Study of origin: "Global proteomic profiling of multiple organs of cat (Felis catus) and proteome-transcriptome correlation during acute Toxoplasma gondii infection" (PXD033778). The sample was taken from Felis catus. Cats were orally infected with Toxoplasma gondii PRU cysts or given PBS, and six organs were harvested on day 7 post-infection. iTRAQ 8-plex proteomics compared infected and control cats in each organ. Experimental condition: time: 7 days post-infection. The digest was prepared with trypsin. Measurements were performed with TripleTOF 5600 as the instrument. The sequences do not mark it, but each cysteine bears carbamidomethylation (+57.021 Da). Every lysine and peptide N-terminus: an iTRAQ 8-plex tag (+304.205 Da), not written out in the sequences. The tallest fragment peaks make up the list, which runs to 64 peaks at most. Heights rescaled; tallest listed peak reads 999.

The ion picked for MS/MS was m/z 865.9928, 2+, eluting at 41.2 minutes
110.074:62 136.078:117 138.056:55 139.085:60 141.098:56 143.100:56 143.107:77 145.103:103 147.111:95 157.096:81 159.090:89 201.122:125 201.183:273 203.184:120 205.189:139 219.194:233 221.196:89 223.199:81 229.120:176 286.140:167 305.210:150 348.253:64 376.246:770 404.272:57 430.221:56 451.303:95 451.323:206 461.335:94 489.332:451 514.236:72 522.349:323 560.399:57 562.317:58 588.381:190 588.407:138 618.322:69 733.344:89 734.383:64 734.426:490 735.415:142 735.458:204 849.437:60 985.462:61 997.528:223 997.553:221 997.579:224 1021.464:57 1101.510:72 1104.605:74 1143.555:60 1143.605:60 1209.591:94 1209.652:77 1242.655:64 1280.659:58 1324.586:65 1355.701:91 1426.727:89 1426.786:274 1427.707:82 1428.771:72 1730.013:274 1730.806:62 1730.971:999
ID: AIVFFDPDAK
How sure: 99%
PTMs: only the fixed ones
Elemental formula: C68[13C]14H127N17[15N]2O21
Bonds covered: 7 of 9
Source protein: Hepatocyte nuclear factor 4 gamma (HNF4G, A0ABI7W8Z2)
Protein's organism: Felis catus
Neutral mass: 1729.971 Da
Order not fixed by the main ion series: F5-D6, P7-D8
Identified fragments:
305.210 → intact tag
348.253 → a1
376.246 → b1
451.323 → y1
461.335 → a2
489.332 → b2
522.349 → y2
560.399 → a3
588.407 → b3
734.426 → y4
735.458 → b4
997.579 → b6
1143.605 → y7
1209.652 → b8
1242.655 → y8
1280.659 → b9
1730.971 → precursor